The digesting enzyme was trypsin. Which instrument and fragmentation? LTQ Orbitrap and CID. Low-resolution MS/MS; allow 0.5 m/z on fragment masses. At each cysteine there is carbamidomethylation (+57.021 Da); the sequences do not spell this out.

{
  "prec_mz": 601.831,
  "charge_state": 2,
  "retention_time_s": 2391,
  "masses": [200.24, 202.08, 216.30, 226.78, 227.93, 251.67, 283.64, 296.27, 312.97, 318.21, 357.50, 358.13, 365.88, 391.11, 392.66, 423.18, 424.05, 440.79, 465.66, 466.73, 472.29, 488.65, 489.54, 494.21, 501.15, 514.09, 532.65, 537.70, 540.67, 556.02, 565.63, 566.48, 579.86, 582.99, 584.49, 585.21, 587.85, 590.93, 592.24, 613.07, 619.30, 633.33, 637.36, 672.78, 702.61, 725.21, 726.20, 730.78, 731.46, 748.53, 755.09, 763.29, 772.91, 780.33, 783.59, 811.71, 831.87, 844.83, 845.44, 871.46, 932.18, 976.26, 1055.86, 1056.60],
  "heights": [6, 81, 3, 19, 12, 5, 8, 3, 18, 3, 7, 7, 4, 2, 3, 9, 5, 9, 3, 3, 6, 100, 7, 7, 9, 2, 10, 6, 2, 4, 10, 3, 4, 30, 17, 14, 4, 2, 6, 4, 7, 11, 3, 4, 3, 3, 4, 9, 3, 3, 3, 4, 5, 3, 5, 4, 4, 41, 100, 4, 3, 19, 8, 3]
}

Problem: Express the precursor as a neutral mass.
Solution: Result 1201.647 Da; calc: (m/z − 1.00728) × 2.

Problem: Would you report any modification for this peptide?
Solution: No modification to report.

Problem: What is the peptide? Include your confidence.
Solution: {"LLMPEFPVEK": "99%"}

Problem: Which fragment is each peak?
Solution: 488.65 y8^2 | 845.44 y7 | 976.26 y8 | 584.49 b5 | 423.18 y7^2 | 619.30 y5 | 472.29 y4 | 1056.60 b9

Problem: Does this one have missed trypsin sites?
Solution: The peptide contains none.

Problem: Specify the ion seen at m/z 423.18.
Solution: m/z 423.18 corresponds to y7^2, i.e. the last 7 residues (PEFPVEK), charge 2+.

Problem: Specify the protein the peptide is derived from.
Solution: Branched-chain-amino-acid aminotransferase (C8U37_1301, A0A2T5I8S7), residues 99 to 108.

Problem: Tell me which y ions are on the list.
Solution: y4, y5, y7 and y8.